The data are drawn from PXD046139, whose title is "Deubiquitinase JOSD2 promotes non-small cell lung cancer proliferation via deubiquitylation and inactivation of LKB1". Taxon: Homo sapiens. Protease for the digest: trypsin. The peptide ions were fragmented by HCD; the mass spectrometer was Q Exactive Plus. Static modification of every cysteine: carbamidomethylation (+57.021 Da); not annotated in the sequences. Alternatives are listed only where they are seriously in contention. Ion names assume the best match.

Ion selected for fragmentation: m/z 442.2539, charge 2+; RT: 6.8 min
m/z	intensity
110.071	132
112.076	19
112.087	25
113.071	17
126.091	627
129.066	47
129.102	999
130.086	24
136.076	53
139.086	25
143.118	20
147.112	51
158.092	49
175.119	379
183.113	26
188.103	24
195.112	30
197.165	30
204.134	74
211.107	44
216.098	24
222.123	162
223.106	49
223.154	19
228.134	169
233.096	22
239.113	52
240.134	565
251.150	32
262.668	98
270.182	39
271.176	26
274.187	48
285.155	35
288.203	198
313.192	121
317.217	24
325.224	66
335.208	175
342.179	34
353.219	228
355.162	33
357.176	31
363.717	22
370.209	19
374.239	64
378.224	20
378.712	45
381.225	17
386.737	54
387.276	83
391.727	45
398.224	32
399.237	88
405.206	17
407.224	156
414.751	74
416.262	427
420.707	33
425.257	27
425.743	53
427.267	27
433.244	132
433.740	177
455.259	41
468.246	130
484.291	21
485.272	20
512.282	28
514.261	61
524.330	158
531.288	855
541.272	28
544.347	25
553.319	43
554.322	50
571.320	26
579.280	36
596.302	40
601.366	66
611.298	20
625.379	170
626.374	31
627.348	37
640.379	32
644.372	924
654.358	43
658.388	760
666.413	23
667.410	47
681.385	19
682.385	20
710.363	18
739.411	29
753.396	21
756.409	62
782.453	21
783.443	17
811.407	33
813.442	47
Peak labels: 644.372 y5, 531.288 y4, 240.134 b2, 416.262 y3, 175.119 y1, 353.219 b3, 288.203 y2, 433.740 precursor-NH3^2, 335.208 b3-H2O, 222.123 b2-H2O, 433.244 precursor-H2O^2, 468.246 b4, 399.237 y3-NH3, 325.224 a3, 514.261 y4-NH3, 386.737 y6^2, 223.106 b2-NH3, 158.092 y1-NH3, 596.302 b5, 627.348 y5-NH3, 579.280 b5-NH3, 357.176 internal LDQ, 271.176 y2-NH3, 112.087 R-NH3 immonium, 378.224 y6-NH3^2, 485.272 internal KLDQ
Peptide matches:
#1 [-18.0106]-EKLDQLR (medium, 70%)
#2 [-18.0106]-EKLDQIR (very low, 20%)
These differ only by I and L, which have the same mass.
Precursor neutral mass: 882.493 Da